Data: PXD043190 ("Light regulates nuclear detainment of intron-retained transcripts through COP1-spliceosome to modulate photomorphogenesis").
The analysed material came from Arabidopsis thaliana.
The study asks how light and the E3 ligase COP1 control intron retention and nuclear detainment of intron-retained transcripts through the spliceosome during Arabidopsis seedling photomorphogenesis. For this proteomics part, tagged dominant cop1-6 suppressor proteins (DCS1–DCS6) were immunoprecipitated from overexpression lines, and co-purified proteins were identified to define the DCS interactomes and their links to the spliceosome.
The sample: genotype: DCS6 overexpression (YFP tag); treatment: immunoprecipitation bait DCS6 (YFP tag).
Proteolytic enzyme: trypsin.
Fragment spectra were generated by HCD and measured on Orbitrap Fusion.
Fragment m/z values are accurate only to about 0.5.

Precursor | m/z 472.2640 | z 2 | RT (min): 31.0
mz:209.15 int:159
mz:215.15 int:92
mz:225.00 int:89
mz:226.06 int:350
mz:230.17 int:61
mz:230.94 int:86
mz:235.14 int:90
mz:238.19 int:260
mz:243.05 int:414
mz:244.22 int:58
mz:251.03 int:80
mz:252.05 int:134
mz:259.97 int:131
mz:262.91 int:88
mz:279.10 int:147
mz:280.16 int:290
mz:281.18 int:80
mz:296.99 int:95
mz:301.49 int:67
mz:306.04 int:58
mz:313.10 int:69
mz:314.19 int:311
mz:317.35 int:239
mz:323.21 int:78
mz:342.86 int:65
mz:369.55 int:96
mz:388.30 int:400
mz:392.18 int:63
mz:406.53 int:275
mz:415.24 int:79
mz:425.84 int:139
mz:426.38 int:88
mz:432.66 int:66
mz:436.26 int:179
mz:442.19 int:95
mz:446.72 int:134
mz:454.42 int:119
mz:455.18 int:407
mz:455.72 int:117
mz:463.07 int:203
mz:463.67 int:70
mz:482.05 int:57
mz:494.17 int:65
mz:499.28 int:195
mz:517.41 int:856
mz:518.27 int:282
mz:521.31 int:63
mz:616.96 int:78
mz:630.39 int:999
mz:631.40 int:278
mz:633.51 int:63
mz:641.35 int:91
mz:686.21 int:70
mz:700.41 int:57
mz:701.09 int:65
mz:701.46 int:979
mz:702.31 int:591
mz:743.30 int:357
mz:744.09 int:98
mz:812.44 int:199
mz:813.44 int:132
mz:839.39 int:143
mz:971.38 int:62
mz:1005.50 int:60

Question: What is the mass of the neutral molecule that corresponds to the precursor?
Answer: 942.513 Da, from (m/z − 1.00728) × 2.

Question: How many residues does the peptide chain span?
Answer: 9 amino acid residues.

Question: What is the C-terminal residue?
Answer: Residue: lysine (K).

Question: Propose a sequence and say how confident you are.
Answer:
* NQAIEAGLK, 99%

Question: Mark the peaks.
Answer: 215.15 [a2] | 226.06 [b2-NH3] | 243.05 [b2] | 314.19 [b3] | 317.35 [y3] | 388.30 [y4] | 415.24 [y8^2] | 499.28 [y5-H2O] | 517.41 [y5] | 518.27 [y5 13C] | 630.39 [y6] | 631.40 [y6 13C] | 701.46 [y7] | 812.44 [y8-NH3] | 813.44 [y8-NH3 13C]

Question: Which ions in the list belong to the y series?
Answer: y3, y4, y5, y6, y7 and y8.

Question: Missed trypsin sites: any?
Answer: Count: 0.

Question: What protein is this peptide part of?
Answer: (thale cress) hypothetical protein (At3g55960, A0A654FG71), residues 123 to 131 (shared; other genes: 1).